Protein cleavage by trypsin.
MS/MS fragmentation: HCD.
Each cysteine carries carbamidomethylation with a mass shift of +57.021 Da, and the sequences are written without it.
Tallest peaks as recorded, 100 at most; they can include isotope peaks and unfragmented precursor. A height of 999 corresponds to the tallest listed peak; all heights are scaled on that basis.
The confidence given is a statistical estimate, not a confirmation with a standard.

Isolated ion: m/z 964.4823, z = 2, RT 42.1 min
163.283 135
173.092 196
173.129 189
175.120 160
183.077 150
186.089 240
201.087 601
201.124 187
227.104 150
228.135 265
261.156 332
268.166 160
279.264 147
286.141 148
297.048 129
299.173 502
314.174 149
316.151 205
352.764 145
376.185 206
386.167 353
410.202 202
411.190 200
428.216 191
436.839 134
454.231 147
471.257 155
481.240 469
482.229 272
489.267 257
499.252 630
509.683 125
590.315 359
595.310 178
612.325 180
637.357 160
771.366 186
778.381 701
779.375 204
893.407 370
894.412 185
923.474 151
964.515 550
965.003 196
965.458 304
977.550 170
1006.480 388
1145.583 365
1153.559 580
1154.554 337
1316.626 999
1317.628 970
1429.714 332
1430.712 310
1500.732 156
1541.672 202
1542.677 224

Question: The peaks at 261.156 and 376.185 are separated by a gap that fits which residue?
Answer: Spacing 115.029 -> aspartate (D), residue mass 115.027.

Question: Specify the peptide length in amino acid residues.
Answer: Number of residues: 17.

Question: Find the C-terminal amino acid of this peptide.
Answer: K, lysine.

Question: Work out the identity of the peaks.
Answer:
mz,ion
261.156,y2+
376.185,y3+
489.267,y4+
590.315,y5+
778.381,y7+
893.407,y8+
1006.480,y9+
1153.559,y10+
1316.626,y11+
1429.714,y12+
1500.732,y13+
201.087,b2+
314.174,b3+
428.216,b4+
499.252,b5+
471.257,y4-H2O+
183.077,b2-H2O+
410.202,b4-H2O+
411.190,b4-NH3+
481.240,b5-H2O+
482.229,b5-NH3+
595.310,b6-NH3+
173.092,a2+
186.089,internal NA
228.135,internal IN
286.141,internal IDG
299.173,internal AIN
894.412,y8+ M+1
1154.554,y10+ M+1
1317.628,y11+ M+1
1430.712,y12+ M+1

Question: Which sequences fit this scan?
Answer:
#1 EAINAIYFIDGMTLDNK, 99%

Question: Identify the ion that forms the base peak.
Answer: The peak at m/z 1316.626 is y11+: the last 11 residues (YFIDGMTLDNK), charge 1+.

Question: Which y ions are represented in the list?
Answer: y2, y3, y4, y5, y7, y8, y9, y10, y11, y12 and y13.